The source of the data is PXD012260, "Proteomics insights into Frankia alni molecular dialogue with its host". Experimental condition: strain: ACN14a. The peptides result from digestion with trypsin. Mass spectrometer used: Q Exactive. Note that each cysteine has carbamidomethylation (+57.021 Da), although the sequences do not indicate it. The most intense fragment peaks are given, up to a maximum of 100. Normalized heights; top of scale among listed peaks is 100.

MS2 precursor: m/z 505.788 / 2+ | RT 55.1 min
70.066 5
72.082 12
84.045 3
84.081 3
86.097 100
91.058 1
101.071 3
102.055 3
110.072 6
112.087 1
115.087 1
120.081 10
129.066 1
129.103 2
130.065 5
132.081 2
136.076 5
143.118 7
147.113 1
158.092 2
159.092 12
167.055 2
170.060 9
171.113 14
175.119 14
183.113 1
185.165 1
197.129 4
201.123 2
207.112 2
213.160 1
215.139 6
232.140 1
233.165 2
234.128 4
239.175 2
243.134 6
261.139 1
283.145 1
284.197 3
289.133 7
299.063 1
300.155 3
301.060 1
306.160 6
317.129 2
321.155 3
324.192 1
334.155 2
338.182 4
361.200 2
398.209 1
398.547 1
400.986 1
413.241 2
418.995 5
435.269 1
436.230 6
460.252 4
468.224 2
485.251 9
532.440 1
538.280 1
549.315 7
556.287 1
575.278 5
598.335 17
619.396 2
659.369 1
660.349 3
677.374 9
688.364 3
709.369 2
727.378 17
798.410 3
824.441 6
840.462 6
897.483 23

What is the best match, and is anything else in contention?
IGLELFYR
Probability: 99%
Lower-ranked matches: none close

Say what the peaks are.
ion	m/z
imm L/I	86.097
y7	897.483
y5	727.378
y4	598.335
y1	175.119
b2	171.113
imm F	120.081
y3	485.251
a2	143.118
y6	840.462
LE internal	243.134
LE-CO internal	215.139
imm Y	136.076
y2	338.182
GLE internal	300.155
b3	284.197
y2-NH3	321.155
imm E-H2O	84.045
imm E	102.055
y1-NH3	158.092
y5-H2O	709.369
b4	413.241
y3-NH3	468.224
imm R-NH3	112.087
Likely co-fragmented peptide: WFQLGFGR, charge 2, m/z 505.76; its peaks: y2 232.140, b2 334.155, y4 436.230, y5 549.315, y6 677.374, y7 824.441